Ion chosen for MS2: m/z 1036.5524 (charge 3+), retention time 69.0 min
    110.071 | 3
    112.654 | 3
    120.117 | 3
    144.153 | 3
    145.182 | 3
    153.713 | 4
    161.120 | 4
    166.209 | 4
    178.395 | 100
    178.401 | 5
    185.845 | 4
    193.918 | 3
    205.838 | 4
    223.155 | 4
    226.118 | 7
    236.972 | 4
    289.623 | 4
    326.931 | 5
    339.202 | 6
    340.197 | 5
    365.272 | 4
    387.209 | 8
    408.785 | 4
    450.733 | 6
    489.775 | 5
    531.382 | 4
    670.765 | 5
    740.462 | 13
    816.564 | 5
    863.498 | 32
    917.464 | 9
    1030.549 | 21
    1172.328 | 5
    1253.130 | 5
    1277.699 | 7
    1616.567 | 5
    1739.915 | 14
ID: [TMTpro]-NAGPESGLPQIPDHLLN[Deamidated]ADPYITITR
Assignment confidence: 65%
Competing matches: something else, probability 35%
Ion assignments:
  110.07 Imm-H
  226.12 internal AGP
  339.20 internal LPQ
  863.50 y7+
  917.46 b7+
  1030.55 b8+
  1253.13 b21++
  1739.92 y15+

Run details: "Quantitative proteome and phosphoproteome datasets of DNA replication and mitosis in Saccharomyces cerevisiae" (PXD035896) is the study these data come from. The sample was taken from Saccharomyces cerevisiae. Conditions of this sample: strain: W303; material: cells; genotype: wild type; medium: YEPD (yeast extract, peptone, glucose); method: TMT isobaric labelling. The digest was prepared with trypsin. The spectra were recorded with HCD fragmentation.